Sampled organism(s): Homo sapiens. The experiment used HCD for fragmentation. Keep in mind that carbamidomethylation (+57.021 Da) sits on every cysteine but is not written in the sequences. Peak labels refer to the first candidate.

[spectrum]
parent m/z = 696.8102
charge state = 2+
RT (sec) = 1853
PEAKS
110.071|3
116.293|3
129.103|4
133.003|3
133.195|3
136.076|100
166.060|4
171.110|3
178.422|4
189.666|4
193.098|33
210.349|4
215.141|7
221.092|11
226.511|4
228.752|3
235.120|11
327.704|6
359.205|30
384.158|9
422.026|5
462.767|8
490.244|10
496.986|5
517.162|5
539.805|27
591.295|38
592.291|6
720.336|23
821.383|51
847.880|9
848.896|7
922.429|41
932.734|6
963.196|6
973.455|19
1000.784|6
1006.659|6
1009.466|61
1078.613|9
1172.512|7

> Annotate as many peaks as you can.
359.205 is y(3) +PSR, 490.244 is y(4) +M, 591.295 is y(5) +T, 720.336 is y(6) +E, 821.383 is y(7) +T, 922.429 is y(8) +T, 1009.466 is y(9) +S, 221.092 is b(2) +GY, 384.158 is b(3) +Y, 193.098 is a(2), 136.076 is imm. Y

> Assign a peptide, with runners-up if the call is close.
{"GYYSTTETMPSR": "99%"}

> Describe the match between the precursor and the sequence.
Error in ppm: +2.2 (calculated m/z 696.8086).

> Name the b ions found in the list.
b2 and b3.